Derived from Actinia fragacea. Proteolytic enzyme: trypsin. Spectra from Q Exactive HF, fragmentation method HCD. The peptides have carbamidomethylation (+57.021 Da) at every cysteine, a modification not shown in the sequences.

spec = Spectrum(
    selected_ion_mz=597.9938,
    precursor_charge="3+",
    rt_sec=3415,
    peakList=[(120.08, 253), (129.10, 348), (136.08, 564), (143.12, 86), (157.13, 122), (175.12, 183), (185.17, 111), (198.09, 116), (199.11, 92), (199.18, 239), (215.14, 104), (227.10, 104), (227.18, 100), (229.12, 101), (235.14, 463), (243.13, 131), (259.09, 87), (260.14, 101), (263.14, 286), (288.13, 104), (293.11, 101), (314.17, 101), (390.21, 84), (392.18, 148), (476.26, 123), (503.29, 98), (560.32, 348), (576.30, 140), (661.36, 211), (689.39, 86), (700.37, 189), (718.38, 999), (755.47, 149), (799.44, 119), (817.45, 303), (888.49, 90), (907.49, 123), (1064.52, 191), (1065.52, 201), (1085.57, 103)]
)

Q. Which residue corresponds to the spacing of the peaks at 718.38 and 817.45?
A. Measured gap 99.07 versus residue mass 99.07: a match to valine (V).

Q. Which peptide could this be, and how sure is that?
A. VYELAIGGTAVGTGLNTR
Est. probability: 99%

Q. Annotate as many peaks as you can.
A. 136.08 Y immonium, 175.12 y1, 215.14 EL-CO internal, 235.14 a2, 243.13 EL internal, 263.14 b2, 293.11 YE internal, 314.17 ELA internal, 390.21 y3, 392.18 b3, 503.29 y4, 560.32 y5, 576.30 b5, 661.36 y6, 689.39 b6, 700.37 y7-H2O, 718.38 y7, 799.44 y8-H2O, 817.45 y8, 888.49 y9, 1085.57 y12-H2O

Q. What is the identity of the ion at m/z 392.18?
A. m/z 392.18 is b3: the first 3 residues (VYE), charge 1+.

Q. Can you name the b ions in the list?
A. b2, b3, b5 and b6.

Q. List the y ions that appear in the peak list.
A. y1, y3, y4, y5, y6, y7, y8 and y9.

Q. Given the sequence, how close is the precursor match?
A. The expected m/z is 597.9915, making the error +3.9 ppm.